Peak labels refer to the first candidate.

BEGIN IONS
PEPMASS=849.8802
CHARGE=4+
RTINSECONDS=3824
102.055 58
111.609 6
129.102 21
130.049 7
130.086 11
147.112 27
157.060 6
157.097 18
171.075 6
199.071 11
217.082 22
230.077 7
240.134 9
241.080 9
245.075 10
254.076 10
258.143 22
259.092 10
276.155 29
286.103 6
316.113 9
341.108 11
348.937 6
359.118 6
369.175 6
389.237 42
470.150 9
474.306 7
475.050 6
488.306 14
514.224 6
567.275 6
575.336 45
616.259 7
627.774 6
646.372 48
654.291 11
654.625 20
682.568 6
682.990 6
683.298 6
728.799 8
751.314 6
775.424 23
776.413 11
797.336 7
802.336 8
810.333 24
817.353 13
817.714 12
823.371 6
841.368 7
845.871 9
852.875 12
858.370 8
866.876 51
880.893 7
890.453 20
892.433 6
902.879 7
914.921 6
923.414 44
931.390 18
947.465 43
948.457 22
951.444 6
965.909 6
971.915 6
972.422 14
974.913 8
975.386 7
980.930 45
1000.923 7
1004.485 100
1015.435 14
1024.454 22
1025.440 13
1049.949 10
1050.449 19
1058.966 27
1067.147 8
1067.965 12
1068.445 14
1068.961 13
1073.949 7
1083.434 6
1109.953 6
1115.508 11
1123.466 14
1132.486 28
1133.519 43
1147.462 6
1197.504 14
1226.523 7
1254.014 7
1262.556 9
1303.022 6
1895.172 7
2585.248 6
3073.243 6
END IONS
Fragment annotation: 147.112 = y1 +K, 276.155 = y2 +E, 389.237 = y3 +I, 488.306 = y4 +V, 575.336 = y5 +S, 646.372 = y6 +A, 775.424 = y7 +E, 890.453 = y8 +D, 947.465 = y9 +G, 1004.485 = y10 +G, 1133.519 = y11 +E, 567.275 = y11++, 1262.556 = y12 +E, 1226.523 = y23++, 157.097 = b2 +VG, 817.353 = b10, 627.774 = b14++, 728.799 = b16++ +SD, 810.333 = b17++ +Y, 866.876 = b18++ +L, 923.414 = b19++ +L, 980.930 = b20++ +D, 654.291 = b20+++, 1024.454 = b21++ +S, 683.298 = b21+++, 1067.965 = b22++ +S, 1132.486 = b23++ +E, 1254.014 = b26++ +EGG, 130.086 = y1-NH3, 258.143 = y2-H2O, 1115.508 = y11-H2O, 880.893 = y17-NH3++, 514.224 = b7-H2O, 858.370 = b18-NH3++, 914.921 = b19-NH3++, 971.915 = b20-H2O++, 972.422 = b20-NH3++, 1015.435 = b21-H2O++, 1058.966 = b22-H2O++, 1123.466 = b23-H2O++, 1303.022 = b27-NH3++, 129.102 = a2, 199.071 = SE-H2O internal, 217.082 = SE internal, 230.077 = GGD internal, 241.080 = EE-H2O internal, 245.075 = DE internal, 259.092 = EE internal, 316.113 = EEG internal, 359.118 = EGGD internal, 102.055 = Imm-E, 654.625 = b20+++ 13C
Top candidate: VGGGSSSNGNKN(deam)GHSDYLLDSSEEGGDEASVIEK
Confidence: 85%
Other contenders: VGGGSSSN(deam)GNKNGHSDYLLDSSEEGGDEASVIEK, probability 10%
Calculated monoisotopic mass: 3395.4873 Da
Matched intensity: 72%
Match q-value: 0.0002
From protein: H(+)-exporting diphosphatase (AXG93_4689s1650, A0A176WKK0)
Location: 38-71

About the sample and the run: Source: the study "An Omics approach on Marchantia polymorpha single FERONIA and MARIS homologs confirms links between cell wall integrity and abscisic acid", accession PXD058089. Species of origin: Marchantia polymorpha. Recorded for this sample: run type: fraction series; material: thallus with rhizoids; pooled conditions: Tak-1, Tak-2, Mpfer-1, Mpmri-1; extract: strong cation exchange fractionation; fraction: SCX fraction 7. The peptides result from digestion with trypsin. Acquired on Q Exactive Plus with HCD.